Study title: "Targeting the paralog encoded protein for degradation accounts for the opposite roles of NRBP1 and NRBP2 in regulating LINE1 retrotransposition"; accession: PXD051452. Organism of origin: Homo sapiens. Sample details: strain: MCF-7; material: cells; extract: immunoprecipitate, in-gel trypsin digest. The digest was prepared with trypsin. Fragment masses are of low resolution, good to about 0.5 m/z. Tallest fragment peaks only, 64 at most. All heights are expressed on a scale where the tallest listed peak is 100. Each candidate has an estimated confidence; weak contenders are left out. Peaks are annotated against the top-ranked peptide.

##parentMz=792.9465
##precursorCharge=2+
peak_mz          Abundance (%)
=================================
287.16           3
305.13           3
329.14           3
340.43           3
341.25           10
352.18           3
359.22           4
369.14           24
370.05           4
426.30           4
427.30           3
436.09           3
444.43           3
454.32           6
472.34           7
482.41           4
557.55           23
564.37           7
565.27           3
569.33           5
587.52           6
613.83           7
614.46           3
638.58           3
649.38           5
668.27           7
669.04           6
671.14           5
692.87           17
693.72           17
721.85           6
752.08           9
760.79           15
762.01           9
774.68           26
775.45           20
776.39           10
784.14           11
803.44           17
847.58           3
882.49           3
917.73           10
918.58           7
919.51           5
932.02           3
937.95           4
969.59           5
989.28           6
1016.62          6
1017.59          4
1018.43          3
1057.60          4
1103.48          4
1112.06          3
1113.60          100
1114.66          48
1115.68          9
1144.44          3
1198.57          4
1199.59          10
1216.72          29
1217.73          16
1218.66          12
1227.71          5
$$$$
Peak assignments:
341.25,b4-18
352.18,y3-17
359.22,b4
369.14,y3
370.05,y3 M+1
454.32,b5-18
472.34,b5
482.41,y4
557.55,y10^2
613.83,y11^2
668.27,b7
692.87,y13^2
784.14,precursor-18^2
803.44,y7
917.73,y8
918.58,y8 M+1
1103.48,b11
1113.60,y10
1114.66,y10 M+1
1198.57,b12-18
1199.59,b12-17
1216.72,b12
1217.73,b12 M+1
Match: SISALPVNPHSIPPR
Estimated probability: 99%
Chemical formula: C71H117N21O20
Bonds covered: 7 of 14
Organism: Homo sapiens
Stretches of unproven order: S1-I2, S3-A4, P6-V7, P9-S11, P13-R15